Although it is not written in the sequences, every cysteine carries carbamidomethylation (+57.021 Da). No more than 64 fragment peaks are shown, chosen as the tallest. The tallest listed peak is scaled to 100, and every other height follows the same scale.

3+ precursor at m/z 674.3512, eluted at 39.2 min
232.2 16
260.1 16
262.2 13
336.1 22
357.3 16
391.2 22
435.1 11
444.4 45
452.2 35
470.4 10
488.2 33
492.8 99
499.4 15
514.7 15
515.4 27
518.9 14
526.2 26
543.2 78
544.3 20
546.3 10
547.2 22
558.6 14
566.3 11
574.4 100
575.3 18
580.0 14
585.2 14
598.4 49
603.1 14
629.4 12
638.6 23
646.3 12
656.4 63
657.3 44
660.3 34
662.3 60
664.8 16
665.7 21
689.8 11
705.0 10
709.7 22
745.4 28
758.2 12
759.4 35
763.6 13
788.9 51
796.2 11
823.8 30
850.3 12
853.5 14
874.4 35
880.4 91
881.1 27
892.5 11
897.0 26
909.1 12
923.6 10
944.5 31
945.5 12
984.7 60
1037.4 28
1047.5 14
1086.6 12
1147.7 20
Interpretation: EFVQVAAEYPQVIDAVSR (confidence 99%)
Calculated monoisotopic mass: 2020.0266 Da
Precursor error: +2.6 ppm
Backbone bonds with an ion: 9 of 17
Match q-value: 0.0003
Taxon: Anaerotignum neopropionicum
Measured neutral mass: 2020.032 Da
Order not fixed by the main ion series: E1-V3, Q4-A7, D14-V16, S17-R18
Explained peaks:
y2 +SR: 262.2
y5 +DAV: 547.2
y6 +I: 660.3
y7 +V: 759.4
y8^2 +Q: 444.4
y9^2 +P: 492.8
y10 +Y: 1147.7
y10^2: 574.4
y15^2: 823.8
b7: 745.4
b8 +E: 874.4
b9 +Y: 1037.4
b16^2: 880.4
a6: 646.3

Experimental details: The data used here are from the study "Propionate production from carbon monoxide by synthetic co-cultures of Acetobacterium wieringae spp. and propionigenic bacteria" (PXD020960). Species listed for the study: Acetobacterium wieringae and Anaerotignum neopropionicum DSM 3847. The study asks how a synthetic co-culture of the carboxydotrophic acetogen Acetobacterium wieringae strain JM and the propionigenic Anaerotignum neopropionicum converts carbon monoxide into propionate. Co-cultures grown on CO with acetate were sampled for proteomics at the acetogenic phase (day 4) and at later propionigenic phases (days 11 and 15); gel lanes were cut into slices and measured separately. The sample: strain: Acetobacterium wieringae strain JM + Anaerotignum neopropionicum DSM 3847; material: cell pellet; treatment: carbon monoxide with 20 mM acetate; medium: basal medium with 1 mM formate, 0.1 g/L yeast extract, 20 mM acetate, CO/N2/CO2 (50:30:20) headspace; time: day 4; extract: SDS lysate, in-gel trypsin digest; fraction: gel slice 1. Digestion of the proteins employed trypsin. Fragment spectra were generated by CID and measured on LTQ Orbitrap. Low-resolution MS/MS; allow 0.5 m/z on fragment masses.